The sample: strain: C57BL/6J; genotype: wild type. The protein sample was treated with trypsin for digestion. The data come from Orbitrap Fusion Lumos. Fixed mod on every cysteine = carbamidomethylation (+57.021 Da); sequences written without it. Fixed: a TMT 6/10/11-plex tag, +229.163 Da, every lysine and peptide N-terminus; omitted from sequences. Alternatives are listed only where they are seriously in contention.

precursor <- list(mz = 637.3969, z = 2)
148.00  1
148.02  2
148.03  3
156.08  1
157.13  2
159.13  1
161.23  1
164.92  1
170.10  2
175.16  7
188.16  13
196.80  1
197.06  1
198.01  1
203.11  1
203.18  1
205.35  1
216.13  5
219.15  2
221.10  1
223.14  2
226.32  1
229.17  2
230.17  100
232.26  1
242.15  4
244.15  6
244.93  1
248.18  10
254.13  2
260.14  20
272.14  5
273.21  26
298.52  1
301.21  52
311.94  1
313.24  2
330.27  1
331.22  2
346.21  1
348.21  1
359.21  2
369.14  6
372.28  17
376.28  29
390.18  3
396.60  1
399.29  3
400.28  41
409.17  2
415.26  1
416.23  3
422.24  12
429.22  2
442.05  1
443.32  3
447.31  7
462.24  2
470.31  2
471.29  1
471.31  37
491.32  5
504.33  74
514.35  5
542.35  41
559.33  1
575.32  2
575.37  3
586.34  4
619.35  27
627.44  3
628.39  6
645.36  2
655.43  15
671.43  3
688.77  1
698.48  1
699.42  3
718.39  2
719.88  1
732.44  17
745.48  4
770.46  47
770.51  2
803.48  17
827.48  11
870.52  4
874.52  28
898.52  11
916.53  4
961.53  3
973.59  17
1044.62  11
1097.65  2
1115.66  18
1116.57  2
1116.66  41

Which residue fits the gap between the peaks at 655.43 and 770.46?
The residue matching the gap of 115.03 is aspartate (D), residue mass 115.03.

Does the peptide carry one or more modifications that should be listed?
No.

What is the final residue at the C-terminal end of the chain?
K (lysine).

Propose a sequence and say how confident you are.
AVAALDGAK (prob. 99%)

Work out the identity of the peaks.
376.28 = y1 | 447.31 = y2 | 504.33 = y3 | 732.44 = y5 | 803.48 = y6 | 874.52 = y7 | 973.59 = y8 | 301.21 = b1 | 400.28 = b2 | 471.31 = b3 | 542.35 = b4 | 655.43 = b5 | 770.46 = b6 | 827.48 = b7 | 898.52 = b8 | 273.21 = a1 | 372.28 = a2 | 443.32 = a3 | 514.35 = a4 | 627.44 = a5 | 870.52 = a8 | 628.39 = precursor-H2O 2+ | 242.15 = internal VAA | 230.17 = whole tag

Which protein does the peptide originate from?
Cystathionine gamma-lyase (Cth, Q8VCN5), residues 73 to 81.

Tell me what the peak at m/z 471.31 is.
m/z 471.31 is assigned as b3, that is, the first 3 residues (AVA), charge 1+.

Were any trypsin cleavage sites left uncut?
No missed sites.

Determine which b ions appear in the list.
b1, b2, b3, b4, b5, b6, b7 and b8.